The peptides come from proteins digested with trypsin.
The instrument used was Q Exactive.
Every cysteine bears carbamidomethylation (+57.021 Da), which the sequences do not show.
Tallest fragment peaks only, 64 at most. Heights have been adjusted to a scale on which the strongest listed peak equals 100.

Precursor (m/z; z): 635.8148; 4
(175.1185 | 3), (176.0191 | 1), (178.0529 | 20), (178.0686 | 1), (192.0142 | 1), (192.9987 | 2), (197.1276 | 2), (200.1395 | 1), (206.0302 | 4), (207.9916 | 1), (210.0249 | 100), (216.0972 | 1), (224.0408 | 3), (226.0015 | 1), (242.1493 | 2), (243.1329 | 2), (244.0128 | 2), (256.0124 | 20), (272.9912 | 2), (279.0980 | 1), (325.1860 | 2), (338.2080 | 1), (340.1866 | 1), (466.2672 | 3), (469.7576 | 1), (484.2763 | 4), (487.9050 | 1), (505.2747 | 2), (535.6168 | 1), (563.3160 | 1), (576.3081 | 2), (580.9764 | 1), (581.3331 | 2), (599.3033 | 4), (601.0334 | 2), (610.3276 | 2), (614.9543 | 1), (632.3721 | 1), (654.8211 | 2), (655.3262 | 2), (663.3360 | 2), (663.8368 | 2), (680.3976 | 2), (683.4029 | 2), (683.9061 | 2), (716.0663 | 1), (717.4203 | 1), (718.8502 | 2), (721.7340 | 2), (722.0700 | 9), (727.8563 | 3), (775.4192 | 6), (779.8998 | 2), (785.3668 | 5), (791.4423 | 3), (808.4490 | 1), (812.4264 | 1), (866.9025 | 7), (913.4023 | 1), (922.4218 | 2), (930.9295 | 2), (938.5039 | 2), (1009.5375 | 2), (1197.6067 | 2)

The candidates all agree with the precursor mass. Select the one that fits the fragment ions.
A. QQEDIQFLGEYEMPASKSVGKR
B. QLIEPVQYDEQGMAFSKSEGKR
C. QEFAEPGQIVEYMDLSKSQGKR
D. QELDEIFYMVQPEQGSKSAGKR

Option: B; peptide: QLIEPVQYDEQGMAFSKSEGKR. Matched b and y ions: 1 for A, 19 for B, 2 for C and 1 for D.

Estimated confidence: confident
Annotated peaks: y15++ = 866.9025; y14++ = 785.3668; y11++ = 599.3033; b4 = 484.2763; y13++ = 727.8563; b4-H2O = 466.2672; y7 = 791.4423; y1 = 175.1185; y5 = 576.3081; y11 = 1197.6067; y16-NH3++ = 922.4218; b5 = 581.3331; y12++ M+1 = 663.8368; y12++ = 663.3360; y12-NH3++ M+1 = 655.3262; y16++ = 930.9295; y13-H2O++ = 718.8502; y8 = 938.5039; y9 = 1009.5375; internal PVQ = 325.1860; b2 = 242.1493; y9++ = 505.2747; y12-NH3++ = 654.8211; b6 = 680.3976; b3-NH3 = 338.2080; y8++ = 469.7576; b5-H2O = 563.3160; b7 = 808.4490; internal IEP = 340.1866